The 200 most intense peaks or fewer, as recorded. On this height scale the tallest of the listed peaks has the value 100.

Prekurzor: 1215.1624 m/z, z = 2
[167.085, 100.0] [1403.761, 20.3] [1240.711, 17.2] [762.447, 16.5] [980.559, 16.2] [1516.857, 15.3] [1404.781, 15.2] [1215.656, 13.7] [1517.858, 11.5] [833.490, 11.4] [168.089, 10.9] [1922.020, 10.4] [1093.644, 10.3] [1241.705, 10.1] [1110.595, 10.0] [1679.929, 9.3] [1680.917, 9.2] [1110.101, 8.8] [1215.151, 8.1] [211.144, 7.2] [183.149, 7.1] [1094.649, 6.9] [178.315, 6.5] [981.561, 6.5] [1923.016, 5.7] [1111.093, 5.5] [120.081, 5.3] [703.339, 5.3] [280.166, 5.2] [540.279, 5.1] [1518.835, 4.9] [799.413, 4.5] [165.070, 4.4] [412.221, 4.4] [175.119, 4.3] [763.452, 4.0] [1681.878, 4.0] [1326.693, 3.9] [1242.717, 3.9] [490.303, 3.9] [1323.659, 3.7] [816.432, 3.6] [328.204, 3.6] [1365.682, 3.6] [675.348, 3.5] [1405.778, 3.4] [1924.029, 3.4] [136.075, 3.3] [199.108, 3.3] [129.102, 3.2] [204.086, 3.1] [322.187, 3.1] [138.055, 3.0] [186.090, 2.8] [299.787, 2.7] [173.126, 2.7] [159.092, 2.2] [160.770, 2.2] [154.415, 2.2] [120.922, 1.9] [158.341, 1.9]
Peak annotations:
imm(F): 120.081
imm(Y): 136.075
y1: 175.119
a2: 183.149
internal PT: 199.108
b2: 211.144
internal PTVN: 412.221
b5-H2O: 490.303
internal PTVNQ: 540.279
internal PTVNQY: 703.339
y6: 762.447
y6 M+1: 763.452
y7: 833.490
y8: 980.559
y8 M+1: 981.561
y9: 1093.644
y9 M+1: 1094.649
y18(2+): 1110.101
y18(2+) M+1: 1110.595
y18(2+) M+2: 1111.093
y10: 1240.711
y10 M+1: 1241.705
y10 M+2: 1242.717
y11: 1403.761
y12: 1516.857
y12 M+1: 1517.858
y13: 1679.929
y15: 1922.020
y15 M+1: 1923.016
y15 M+2: 1924.029
Proposed peptide: PIPTVNQYLYFLFAPTLIYR
How sure: almost certain
Bond coverage: 11 of 19 | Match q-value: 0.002 | Source protein: Sterol O-acyltransferase 1 (SOAT1, P35610) | Position in protein: 290-309 | Neutral mass: 2428.310 Da | Termini: one end was not made by the enzyme | Order not shown by the fragments: P1-I2, P3-V5, N6-Q7, P15-Y19

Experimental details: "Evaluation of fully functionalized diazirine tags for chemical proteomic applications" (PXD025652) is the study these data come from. The sample material stems from Homo sapiens. Protein digestion was performed with trypsin. Instrument = Orbitrap Fusion Lumos; fragmentation = HCD.